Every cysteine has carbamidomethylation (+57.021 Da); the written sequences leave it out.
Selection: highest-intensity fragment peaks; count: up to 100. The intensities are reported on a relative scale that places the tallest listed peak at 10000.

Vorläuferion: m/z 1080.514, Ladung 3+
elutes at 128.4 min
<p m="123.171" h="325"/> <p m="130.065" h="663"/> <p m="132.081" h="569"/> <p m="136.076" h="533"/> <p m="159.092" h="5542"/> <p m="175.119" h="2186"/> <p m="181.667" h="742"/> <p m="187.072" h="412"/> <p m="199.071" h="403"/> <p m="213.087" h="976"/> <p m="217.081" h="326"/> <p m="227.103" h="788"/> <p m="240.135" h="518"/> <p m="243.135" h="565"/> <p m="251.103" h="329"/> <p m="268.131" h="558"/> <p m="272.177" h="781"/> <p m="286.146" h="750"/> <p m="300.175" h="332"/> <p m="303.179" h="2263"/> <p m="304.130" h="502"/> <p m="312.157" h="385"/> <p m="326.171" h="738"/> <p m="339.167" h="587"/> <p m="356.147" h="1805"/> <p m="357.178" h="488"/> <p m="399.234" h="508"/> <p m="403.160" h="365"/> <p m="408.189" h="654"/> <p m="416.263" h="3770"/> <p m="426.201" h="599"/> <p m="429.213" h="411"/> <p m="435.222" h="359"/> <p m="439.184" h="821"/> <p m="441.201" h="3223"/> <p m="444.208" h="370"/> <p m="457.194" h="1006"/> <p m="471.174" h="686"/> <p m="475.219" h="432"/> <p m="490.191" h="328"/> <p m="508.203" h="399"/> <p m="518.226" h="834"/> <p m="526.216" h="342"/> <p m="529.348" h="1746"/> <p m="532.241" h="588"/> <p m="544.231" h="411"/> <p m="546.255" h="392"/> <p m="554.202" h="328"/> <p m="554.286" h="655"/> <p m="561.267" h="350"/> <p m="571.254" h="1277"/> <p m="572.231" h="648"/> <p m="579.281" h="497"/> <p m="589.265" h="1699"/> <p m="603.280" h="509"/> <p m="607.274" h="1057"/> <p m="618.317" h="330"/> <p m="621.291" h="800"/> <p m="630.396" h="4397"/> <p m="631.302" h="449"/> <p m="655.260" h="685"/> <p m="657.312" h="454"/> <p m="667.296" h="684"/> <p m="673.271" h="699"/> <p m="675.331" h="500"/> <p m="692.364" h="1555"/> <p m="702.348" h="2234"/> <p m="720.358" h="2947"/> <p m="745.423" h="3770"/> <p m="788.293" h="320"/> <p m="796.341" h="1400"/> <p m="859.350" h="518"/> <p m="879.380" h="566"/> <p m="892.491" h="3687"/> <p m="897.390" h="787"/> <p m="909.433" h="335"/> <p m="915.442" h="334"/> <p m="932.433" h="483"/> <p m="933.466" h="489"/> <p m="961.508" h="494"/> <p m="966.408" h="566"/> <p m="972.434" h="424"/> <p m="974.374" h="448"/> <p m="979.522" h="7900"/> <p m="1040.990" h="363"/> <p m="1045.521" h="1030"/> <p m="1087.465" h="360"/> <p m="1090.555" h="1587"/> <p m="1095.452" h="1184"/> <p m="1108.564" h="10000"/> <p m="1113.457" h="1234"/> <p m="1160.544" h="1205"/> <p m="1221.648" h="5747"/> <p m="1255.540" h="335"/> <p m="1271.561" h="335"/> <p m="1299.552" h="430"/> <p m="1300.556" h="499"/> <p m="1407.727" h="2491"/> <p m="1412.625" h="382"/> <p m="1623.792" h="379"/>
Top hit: EGVASYLPDIDPEETSEWLESFDTLLQR [99%]
Modifications: none; Chemical formula: C144H215N33O52; Calculated monoisotopic mass: 3238.5194 Da; Explained intensity: 75%; Bond coverage: 20 of 27; Source protein: Pyruvate dehydrogenase E1 component (aceE, P9WIS9); Neutral mass: 3238.520 Da; Residues whose order the peaks leave open: E1-G2, V3-A4, P8-D9, P12-T15, S16-E17
Ions assigned:
136.076 imm Y
159.092 imm W
175.119 y1
187.072 b2
199.071 internal-SE-H2O
213.087 internal-PD
217.081 internal-SE
227.103 internal-PE
243.135 internal-LE
251.103 internal-SY
268.131 b3-H2O
303.179 y2
326.171 internal-LPD
339.167 b4-H2O
356.147 internal-PEE
357.178 b4
399.234 y3-NH3
403.160 internal-SEW
416.263 y3
426.201 b5-H2O
429.213 internal-EWL
435.222 internal-ASYL
441.201 internal-PDID
444.208 b5
457.194 internal-PEET
471.174 internal-DPEE
529.348 y4
579.281 a6
589.265 b6-H2O
607.274 b6
630.396 y5
667.296 internal-PDIDPE
673.271 internal-PEETSE
692.364 a7
702.348 b7-H2O
720.358 b7
745.423 y6
892.491 y7
932.433 b9
961.508 y8-H2O
979.522 y8
1045.521 b10
1090.555 y9-H2O
1108.564 y9
1160.544 b11
1221.648 y10
1407.727 y11
1623.792 y13

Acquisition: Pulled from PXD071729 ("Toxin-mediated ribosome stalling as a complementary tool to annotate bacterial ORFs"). Organism of origin: Mycobacterium tuberculosis H37Rv. Digestion of the proteins employed trypsin. The mass spectrometer used for acquisition was Orbitrap Eclipse.